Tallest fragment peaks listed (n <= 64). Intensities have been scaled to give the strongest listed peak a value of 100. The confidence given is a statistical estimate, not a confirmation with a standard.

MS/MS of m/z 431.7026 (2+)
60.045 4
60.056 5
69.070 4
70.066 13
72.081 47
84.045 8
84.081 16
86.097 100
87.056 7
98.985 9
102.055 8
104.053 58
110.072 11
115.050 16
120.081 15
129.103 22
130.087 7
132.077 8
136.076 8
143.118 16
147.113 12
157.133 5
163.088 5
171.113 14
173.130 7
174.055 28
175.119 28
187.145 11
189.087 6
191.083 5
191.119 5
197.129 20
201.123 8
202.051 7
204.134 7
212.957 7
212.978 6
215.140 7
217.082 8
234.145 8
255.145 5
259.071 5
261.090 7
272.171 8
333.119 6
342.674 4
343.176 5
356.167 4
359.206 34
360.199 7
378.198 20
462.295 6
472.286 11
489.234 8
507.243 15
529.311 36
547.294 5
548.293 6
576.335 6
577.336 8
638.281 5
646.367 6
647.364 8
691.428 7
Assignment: (-17.03)-QLMEGSSK, probability 0.99
Formula: C35H59N9O14S
Share of listed intensity explained: 38%
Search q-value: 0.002
Organism: Bos taurus
Measured neutral mass: 861.391 Da
Marked peaks: S immonium (60.045), a1 (84.045), K-NH3 immonium (84.081), L/I immonium (86.097), E immonium (102.055), M immonium (104.053), y1-H2O (129.103), y1-NH3 (130.087), y1 (147.113), a2 (197.129), y2 (234.145), b3 (356.167), y4 (378.198), y5-H2O (489.234), y5 (507.243), y6 (638.281)

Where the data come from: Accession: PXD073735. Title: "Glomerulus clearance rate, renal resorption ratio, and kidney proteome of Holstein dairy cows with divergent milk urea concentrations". Biological source: Bos taurus. Proteins were proteolysed with trypsin. MS/MS acquired on Q Exactive HF.